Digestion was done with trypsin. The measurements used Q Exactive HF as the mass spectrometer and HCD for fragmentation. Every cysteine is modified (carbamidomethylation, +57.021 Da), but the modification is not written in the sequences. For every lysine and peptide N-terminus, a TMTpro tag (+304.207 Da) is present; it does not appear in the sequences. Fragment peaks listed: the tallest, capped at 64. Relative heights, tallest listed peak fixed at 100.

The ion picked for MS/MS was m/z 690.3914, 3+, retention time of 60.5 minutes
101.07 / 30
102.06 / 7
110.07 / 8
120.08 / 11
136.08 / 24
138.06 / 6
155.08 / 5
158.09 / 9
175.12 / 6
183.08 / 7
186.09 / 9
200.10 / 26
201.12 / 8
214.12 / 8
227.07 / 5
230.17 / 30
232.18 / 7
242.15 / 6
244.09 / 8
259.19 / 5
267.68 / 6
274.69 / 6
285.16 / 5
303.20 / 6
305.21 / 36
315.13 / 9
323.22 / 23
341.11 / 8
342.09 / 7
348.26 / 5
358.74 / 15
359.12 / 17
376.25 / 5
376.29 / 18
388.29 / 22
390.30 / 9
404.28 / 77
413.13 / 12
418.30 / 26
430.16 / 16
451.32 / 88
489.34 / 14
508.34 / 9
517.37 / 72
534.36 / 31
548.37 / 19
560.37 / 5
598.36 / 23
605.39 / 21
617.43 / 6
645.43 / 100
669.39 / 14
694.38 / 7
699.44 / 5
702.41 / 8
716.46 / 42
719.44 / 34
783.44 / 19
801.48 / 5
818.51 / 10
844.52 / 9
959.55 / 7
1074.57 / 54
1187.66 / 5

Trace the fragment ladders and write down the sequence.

Precursor at m/z 690.3914 and 3+, hence neutral mass 2068.152 Da.

y ions in order from the C-terminus, measured from water plus a proton (19.018):
y1 451.32: +432.30 = K(+304.21)
y2 598.36: +147.04 = M(+15.99)
y3 669.39: +71.03 = A
y4 783.44: +114.05 = N
Remainder from the last y ion to MH+: 1285.72 = residues not identified by this step

b ladder (N-terminus first), start = proton (1.007):
b1 404.28: +403.27 = V with the terminal +304.21
b2 517.37: +113.09 = L/I
b3 645.43: +128.06 = Q
b4 716.46: +71.03 = A
b5 844.52: +128.06 = Q
b6 959.55: +115.03 = D
b7 1074.57: +115.02 = D
b8 1187.66: +113.09 = L/I

From b 1187.66, y 783.44 and the neutral mass: 99.07 = V

Spectrum assigned to VLQAQDDIVNAM[Oxidation]K (calc. 2068.148 Da). The steps do not tell L from I, so the letters chosen there are not shown by the ladders.

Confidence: near certain
Annotated peaks: y(1) 451.32, y(2) 598.36, y(3) 669.39, y(4) 783.44, b(1) 404.28, b(2) 517.37, b(3) 645.43, b(4) 716.46, b(5) 844.52, b(6) 959.55, b(7) 1074.57, b(8) 1187.66, y(2)-CH4SO 534.36, y(3)-CH4SO 605.39, y(4)-CH4SO 719.44, y(5)-CH4SO 818.51, b(4)-NH3 699.44, a(1) 376.29, a(3) 617.43, internal NA-CO 158.09, internal NA 186.09, internal QA 200.10, internal VN 214.12, internal LQ 242.15, internal QD 244.09, internal VNA 285.16, internal AQD 315.13, internal QDD 359.12, internal AQDD 430.16, imm(Q) 101.07, tag ion 305.21